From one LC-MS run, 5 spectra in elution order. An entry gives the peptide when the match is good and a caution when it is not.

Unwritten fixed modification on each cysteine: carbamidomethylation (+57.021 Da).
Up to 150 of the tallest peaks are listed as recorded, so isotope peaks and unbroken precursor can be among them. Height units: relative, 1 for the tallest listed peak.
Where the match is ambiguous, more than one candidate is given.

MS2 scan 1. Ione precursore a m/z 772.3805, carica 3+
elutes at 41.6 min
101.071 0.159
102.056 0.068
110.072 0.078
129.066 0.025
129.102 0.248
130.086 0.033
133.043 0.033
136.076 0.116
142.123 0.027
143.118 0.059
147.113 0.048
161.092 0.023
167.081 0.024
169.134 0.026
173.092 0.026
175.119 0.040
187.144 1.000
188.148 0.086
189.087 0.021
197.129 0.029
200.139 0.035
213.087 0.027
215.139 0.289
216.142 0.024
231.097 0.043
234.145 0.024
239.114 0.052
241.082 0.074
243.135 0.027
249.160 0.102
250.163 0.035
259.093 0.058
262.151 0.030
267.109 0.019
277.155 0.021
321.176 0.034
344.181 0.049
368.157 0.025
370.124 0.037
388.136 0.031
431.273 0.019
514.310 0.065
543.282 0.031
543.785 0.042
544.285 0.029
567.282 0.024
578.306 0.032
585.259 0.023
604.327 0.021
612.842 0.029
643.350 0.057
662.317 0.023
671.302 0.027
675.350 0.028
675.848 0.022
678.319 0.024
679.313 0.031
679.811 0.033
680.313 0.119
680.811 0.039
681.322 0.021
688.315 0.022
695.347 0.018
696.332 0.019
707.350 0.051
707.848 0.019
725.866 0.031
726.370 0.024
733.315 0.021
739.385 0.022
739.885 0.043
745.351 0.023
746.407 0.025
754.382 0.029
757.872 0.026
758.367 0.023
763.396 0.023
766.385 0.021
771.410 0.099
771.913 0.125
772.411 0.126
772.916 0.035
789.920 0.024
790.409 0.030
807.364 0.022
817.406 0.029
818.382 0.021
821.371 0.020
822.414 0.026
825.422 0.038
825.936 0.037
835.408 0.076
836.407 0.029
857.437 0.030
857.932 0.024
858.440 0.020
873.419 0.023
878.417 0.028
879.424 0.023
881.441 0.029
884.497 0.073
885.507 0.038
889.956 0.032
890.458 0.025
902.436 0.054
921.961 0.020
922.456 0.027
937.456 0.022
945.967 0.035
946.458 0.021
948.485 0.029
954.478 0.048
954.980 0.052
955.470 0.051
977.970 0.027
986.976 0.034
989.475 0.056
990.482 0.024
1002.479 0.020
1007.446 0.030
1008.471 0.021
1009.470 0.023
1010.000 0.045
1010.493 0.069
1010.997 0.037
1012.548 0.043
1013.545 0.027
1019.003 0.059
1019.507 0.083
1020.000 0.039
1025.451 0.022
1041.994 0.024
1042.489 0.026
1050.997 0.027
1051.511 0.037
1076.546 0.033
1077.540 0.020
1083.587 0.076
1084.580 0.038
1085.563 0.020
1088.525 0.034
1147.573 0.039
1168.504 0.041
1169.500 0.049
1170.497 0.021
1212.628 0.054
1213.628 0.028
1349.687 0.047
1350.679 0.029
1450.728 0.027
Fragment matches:
y1 +K	147.113
y3 +RQ	431.273
y4 +M[Oxidation]	578.306
y5 +E	707.350
y6 +Q	835.408
y7 +I	948.485
y8 +Q	1076.546
y9 +A	1147.573
y12++ +THE	757.872
y14++ +AK	857.437
y15++ +E	921.961
y17++ +EE	1050.997
b2 +TL	215.139
b3 +E	344.181
b8	902.436
y1-H2O	129.102
y1-NH3	130.086
y4-CH4SO	514.310
y5-CH4SO	643.350
y6-CH4SO	771.410
y6-H2O	817.406
y6-NH3	818.382
y7-CH4SO	884.497
y8-CH4SO	1012.548
y9-CH4SO	1083.587
y10-CH4SO	1212.628
y11-CH4SO	1349.687
y12-CH4SO	1450.728
y15-CH4SO++	889.956
y16-NH3++	977.970
y17-CH4SO++	1019.003
y17-H2O++	1041.994
b2-H2O	197.129
a2	187.144
prec-H2O+++	766.385
int(THE)	368.157
int(EEE-H2O)	370.124
int(EEE)	388.136
immonium Q	101.071
immonium E	102.056
immonium H	110.072
a2 13C	188.148
b2 13C	216.142
y6 13C	836.407
y14++ 13C	857.932
y14++ 13C2	858.440
y7-CH4SO 13C	885.507
y15-CH4SO++ 13C	890.458
y15++ 13C	922.456
y8-CH4SO 13C	1013.545
y17-CH4SO++ 13C	1019.507
y17-CH4SO++ 13C2	1020.000
y17-H2O++ 13C	1042.489
y8 13C	1077.540
y10-CH4SO 13C	1213.628
y11-CH4SO 13C	1350.679
Candidate sequences:
- TLEEEAKTHEAQIQEM[Oxidation]RQK | confident

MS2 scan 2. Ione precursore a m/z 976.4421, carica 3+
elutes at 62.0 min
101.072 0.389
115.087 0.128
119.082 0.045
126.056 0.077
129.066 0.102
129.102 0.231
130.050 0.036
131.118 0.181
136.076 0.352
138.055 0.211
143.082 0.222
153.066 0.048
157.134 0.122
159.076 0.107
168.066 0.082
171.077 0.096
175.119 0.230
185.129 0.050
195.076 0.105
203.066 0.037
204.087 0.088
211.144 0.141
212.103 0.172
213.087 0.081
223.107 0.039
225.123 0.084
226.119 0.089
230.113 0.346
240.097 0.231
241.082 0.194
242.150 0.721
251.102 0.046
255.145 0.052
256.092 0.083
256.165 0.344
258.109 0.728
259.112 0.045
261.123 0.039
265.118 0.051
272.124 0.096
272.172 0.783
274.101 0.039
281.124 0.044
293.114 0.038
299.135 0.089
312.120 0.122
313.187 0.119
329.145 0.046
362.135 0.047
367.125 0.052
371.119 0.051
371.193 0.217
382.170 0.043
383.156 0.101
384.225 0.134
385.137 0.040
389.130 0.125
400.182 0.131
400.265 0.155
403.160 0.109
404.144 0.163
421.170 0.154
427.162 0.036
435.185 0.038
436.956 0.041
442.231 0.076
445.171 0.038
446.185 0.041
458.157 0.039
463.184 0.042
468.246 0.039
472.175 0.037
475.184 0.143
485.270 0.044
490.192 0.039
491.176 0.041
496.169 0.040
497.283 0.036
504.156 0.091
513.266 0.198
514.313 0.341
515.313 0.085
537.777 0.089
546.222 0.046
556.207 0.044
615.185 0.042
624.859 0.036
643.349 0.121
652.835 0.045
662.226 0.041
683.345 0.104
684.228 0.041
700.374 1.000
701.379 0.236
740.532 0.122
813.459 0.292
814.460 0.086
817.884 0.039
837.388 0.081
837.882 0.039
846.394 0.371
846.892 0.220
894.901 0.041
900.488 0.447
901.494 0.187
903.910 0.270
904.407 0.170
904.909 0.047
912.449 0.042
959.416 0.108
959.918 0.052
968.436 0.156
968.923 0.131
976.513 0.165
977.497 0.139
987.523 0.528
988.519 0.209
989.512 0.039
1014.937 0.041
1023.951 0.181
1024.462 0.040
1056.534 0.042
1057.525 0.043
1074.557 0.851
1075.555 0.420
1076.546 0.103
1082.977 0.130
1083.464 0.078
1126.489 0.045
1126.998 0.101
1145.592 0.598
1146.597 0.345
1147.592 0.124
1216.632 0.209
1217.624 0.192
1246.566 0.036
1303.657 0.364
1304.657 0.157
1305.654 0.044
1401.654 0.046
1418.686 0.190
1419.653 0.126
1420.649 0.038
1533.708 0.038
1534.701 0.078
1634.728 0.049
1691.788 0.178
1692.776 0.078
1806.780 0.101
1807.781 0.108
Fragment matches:
y1 +R	175.119
y2 +P	272.172
y3 +K	400.265
y4 +N	514.313
y5 +E	643.349
y6 +G	700.374
y7 +L	813.459
y8 +S	900.488
y9 +S	987.523
y10 +S	1074.557
y10++	537.777
y11 +A	1145.592
y12 +A	1216.632
y13 +S	1303.657
y14 +D	1418.686
y15 +D	1533.708
y16++ +T	817.884
y17 +G	1691.788
y17++	846.394
y18++ +N[Deamidated]	903.910
y19++ +E	968.436
y21++ +TQ	1082.977
y22++ +S	1126.489
b2 +AA	143.082
b3 +I	256.165
b4 +Q	384.225
b5 +E	513.266
y2-NH3	255.145
y4-NH3	497.283
y6-NH3	683.345
y8-NH3++	442.231
y10-H2O	1056.534
y10-NH3	1057.525
y14-NH3	1401.654
y17-H2O++	837.388
y18-H2O++	894.901
y19-H2O++	959.416
y20-NH3++	1023.951
y27-H2O++	1419.653
a2	115.087
a5	485.270
int(AI-CO)	157.134
int(GT)	159.076
int(AI)	185.129
int(DS)	203.066
int(TQ-H2O)	212.103
int(YS-CO)	223.107
int(TQ)	230.113
int(QE-H2O)	240.097
int(IQ)	242.150
int(YS)	251.102
int(N[Deamidated]GT-H2O)	256.092
int(QE)	258.109
int(EY-CO)	265.118
int(N[Deamidated]GT)	274.101
int(EY)	293.114
int(AIQ)	313.187
int(IQE)	371.193
int(N[Deamidated]GTD)	389.130
int(QEY-H2O)	403.160
int(QEY)	421.170
int(STQE)	446.185
immonium Q	101.072
immonium Y	136.076
int(QE) 13C	259.112
y4 13C	515.313
y6 13C	701.379
y7 13C	814.460
y17++ 13C	846.892
y8 13C	901.494
y18++ 13C	904.407
y18++ 13C2	904.909
y19-H2O++ 13C	959.918
y9 13C	988.519
y10 13C	1075.555
y22++ 13C	1126.998
y11 13C	1146.597
y11 13C2	1147.592
y13 13C	1304.657
y13 13C2	1305.654
Candidate sequences:
- AAIQEYSTQEN[Deamidated]GTDDSAASSSLGENKPR | confident

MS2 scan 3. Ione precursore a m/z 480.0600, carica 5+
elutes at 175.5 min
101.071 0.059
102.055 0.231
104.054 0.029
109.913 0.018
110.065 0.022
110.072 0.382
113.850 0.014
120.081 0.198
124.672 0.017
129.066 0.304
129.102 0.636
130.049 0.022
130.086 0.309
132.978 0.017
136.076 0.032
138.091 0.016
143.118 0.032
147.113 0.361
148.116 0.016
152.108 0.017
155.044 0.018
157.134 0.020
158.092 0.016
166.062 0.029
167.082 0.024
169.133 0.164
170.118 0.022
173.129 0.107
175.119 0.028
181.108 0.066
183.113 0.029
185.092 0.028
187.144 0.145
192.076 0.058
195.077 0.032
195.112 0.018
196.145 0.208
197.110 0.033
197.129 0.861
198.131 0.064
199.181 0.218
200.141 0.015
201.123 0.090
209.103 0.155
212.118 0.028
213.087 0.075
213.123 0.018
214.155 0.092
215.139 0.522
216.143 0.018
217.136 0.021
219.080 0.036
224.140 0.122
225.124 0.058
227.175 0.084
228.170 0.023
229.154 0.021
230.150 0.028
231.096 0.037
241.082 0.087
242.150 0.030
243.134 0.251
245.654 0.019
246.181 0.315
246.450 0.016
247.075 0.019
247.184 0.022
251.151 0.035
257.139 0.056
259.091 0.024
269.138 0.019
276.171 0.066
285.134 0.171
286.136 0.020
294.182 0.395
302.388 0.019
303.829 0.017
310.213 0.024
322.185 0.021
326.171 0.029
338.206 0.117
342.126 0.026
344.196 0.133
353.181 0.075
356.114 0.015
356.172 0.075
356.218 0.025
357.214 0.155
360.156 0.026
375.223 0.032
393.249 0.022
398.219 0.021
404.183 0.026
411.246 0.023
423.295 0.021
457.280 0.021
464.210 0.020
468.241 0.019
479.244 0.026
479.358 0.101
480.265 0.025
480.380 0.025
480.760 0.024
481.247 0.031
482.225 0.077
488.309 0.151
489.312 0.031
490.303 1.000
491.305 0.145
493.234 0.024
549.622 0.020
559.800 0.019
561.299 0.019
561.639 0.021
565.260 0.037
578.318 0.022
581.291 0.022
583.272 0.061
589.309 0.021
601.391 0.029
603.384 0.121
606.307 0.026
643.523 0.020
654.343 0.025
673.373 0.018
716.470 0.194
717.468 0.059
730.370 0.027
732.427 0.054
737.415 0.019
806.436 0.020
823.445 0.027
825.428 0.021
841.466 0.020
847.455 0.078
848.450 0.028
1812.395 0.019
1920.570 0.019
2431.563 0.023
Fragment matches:
y1 +K	147.113
y2 +V	246.181
y3 +E	375.223
y4 +L	488.309
y5 +L	601.391
y6 +M	732.427
y7 +D	847.455
y12++	737.415
y14++ +AH	841.466
y14+++	561.299
b2 +QI	242.150
y1-H2O	129.102
y1-NH3	130.086
y2-H2O	228.170
y2-NH3	229.154
y3-H2O	357.214
b2-H2O	224.140
b2-NH3	225.124
b3-H2O	353.181
b4-H2O	482.225
b5-H2O	583.272
a1	101.071
a2	214.155
int(LAH)	322.185
int(LLE-H2O)	338.206
int(AHF)	356.172
int(LLE)	356.218
int(DML)	360.156
int(FHL)	398.219
immonium E	102.055
immonium M	104.054
immonium H	110.072
immonium F	120.081
y1 13C	148.116
y2 13C	247.184
y4 13C	489.312
Candidate sequences:
- QIEETLAHFHLTKDMLLEVK picked at isotope +1 | fairly confident

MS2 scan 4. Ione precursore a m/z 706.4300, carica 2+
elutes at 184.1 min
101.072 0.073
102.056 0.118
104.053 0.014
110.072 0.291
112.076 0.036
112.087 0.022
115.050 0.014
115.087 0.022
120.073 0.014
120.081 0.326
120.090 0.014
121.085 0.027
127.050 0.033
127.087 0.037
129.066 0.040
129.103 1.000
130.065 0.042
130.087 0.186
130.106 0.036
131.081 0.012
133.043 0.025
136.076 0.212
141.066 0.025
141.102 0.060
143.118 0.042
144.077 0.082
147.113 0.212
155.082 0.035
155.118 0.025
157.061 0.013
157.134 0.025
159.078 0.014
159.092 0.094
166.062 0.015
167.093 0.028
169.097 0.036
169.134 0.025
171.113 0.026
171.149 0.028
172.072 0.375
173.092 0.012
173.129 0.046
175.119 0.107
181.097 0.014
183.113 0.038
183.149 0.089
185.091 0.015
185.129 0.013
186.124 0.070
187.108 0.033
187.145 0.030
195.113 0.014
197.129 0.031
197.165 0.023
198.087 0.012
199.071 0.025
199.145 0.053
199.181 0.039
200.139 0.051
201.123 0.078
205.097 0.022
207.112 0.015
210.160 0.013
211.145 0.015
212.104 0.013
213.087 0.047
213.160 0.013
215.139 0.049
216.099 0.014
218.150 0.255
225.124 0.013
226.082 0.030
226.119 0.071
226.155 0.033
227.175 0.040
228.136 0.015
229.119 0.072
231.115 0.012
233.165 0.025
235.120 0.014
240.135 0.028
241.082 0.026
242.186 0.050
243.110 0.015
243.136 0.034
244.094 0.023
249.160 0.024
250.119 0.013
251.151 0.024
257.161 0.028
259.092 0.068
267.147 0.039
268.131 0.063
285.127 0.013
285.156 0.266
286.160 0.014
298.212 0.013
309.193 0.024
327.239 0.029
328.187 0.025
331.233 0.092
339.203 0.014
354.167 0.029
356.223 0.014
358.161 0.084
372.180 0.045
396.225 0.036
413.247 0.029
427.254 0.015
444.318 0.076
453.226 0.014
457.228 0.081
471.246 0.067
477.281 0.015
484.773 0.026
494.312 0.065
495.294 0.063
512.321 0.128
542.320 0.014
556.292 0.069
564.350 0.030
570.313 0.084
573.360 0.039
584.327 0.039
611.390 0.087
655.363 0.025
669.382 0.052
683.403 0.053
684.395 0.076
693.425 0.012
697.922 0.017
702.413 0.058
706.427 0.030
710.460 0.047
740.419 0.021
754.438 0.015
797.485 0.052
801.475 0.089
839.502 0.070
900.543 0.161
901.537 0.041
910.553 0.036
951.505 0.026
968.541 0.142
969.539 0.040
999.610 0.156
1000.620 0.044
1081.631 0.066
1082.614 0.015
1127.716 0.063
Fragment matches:
y1 +K	147.113
y2 +A	218.150
y3 +L	331.233
y4 +L	444.318
y5 +E	573.360
y6 +E	702.413
y7 +V	801.475
y8 +V	900.543
y9 +V	999.610
y10 +K	1127.716
y10++	564.350
b2 +NG	172.072
b3 +L	285.156
b4 +K	413.247
b5 +V	512.321
b6 +V	611.390
b7 +V	710.460
b8 +E	839.502
b9 +E	968.541
b9++	484.773
b10 +L	1081.631
y1-H2O	129.103
y1-NH3	130.087
y2-H2O	200.139
y2-NH3	201.123
y6-H2O	684.395
b3-H2O	267.147
b3-NH3	268.131
b4-NH3	396.225
b5-H2O	494.312
b5-NH3	495.294
b7-NH3	693.425
b9-NH3	951.505
a2	144.077
a3	257.161
prec-NH3++	697.922
prec++	706.427
int(GL-CO)	143.118
int(LA-CO)	157.134
int(GL)	171.113
int(VV-CO)	171.149
int(LA)	185.129
int(VV)	199.145
int(LL-CO)	199.181
int(EL-CO)	215.139
int(EL-H2O)	225.124
int(LL)	227.175
int(VE)	229.119
int(EE-H2O)	241.082
int(LK)	242.186
int(EL)	243.136
int(EE)	259.092
int(VVV)	298.212
int(KVV)	327.239
int(VVE)	328.187
int(EEL-H2O)	354.167
int(VEE)	358.161
int(EEL)	372.180
int(VVVE)	427.254
int(VVEE)	457.228
int(VEEL)	471.246
immonium E	102.056
y1-H2O 13C	130.106
b3 13C	286.160
b9 13C	969.539
y9 13C	1000.620
Candidate sequences:
- NGLKVVVEELLAK | confident

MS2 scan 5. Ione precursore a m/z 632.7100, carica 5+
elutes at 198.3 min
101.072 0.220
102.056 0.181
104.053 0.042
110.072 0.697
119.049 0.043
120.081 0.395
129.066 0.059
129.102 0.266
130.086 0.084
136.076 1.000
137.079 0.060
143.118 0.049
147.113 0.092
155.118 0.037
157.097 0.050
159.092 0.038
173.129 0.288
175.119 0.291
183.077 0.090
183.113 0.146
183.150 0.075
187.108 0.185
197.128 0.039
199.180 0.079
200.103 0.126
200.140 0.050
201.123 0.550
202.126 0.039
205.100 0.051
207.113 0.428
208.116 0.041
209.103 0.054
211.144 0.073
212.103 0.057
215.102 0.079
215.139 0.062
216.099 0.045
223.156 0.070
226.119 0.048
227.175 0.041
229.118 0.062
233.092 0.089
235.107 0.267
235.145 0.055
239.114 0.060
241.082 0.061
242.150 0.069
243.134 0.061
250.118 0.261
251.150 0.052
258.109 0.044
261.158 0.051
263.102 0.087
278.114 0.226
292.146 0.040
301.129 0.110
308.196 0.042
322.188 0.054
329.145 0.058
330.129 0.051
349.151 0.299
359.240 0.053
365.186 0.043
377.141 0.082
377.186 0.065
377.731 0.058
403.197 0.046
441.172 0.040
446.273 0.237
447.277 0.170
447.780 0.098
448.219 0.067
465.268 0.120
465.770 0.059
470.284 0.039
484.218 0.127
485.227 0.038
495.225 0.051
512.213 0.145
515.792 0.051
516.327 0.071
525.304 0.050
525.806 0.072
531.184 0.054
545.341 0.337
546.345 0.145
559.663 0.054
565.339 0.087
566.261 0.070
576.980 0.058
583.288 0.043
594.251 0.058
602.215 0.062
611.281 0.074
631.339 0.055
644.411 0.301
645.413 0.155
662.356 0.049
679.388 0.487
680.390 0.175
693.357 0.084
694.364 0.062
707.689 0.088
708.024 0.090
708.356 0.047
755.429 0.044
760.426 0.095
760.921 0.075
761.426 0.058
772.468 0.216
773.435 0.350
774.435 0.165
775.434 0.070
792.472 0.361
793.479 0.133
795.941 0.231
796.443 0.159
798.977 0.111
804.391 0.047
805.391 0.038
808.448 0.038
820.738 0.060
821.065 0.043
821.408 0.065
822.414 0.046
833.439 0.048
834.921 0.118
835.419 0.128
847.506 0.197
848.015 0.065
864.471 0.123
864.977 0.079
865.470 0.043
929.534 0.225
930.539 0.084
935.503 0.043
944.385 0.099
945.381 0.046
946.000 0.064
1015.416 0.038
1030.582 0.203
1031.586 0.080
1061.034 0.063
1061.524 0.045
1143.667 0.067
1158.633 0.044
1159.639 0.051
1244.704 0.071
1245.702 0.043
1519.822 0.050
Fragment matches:
y1 +R	175.119
y4 +NKV	516.327
y5 +Y	679.388
y6 +I	792.472
y7 +H	929.534
y7++	465.268
y8 +T	1030.582
y8++	515.792
y9 +L	1143.667
y10 +T	1244.704
y12 +FQ	1519.822
y12++	760.426
y13++ +A	795.941
y14++ +H	864.471
y15++ +Y	946.000
y17++ +DD	1061.034
y17+++	707.689
b2 +AY	235.107
b3 +N	349.151
b4 +Y	512.213
b5 +V	611.281
y5-NH3	662.356
b5-NH3	594.251
a2	207.113
a4	484.218
a5	583.288
int(VD-CO)	187.108
int(TL-H2O)	197.128
int(EV-CO)	201.123
int(HA)	209.103
int(VD)	215.102
int(TL)	215.139
int(HI-CO)	223.156
int(EV)	229.118
int(TH)	239.114
int(YN-CO)	250.118
int(HI)	251.150
int(YN)	278.114
int(YH)	301.129
int(AQ[Deamidated]E)	330.129
int(NYVA)	448.219
int(DDYH)	531.184
immonium Q	101.072
immonium E	102.056
immonium H	110.072
immonium F	120.081
immonium Y	136.076
immonium Y 13C	137.079
int(EV-CO) 13C	202.126
a2 13C	208.116
y7++ 13C	465.770
y5 13C	680.390
y17+++ 13C	708.024
y17+++ 13C2	708.356
y12++ 13C	760.921
y12++ 13C2	761.426
y6 13C	793.479
y13++ 13C	796.443
y14++ 13C	864.977
y7 13C	930.539
y8 13C	1031.586
y10 13C	1245.702
Candidate sequences:
- AYNYVAQ[Deamidated]EVDDYHAFQTLTHIYNKVR | leaning
- AYNYVAQEVDDYHAFQTLTHIYNKVR picked at isotope +1 | doubtful
The 1 Da shift has two readings: isotope or deamidation.

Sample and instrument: Sample species: Homo sapiens. Sample details: material: peripheral blood mononuclear cells; treatment: untreated control; extract: cytoplasmic proteins; method: LC-MS/MS, Q Exactive. Proteins were proteolysed with trypsin. Fragmentation was done with HCD.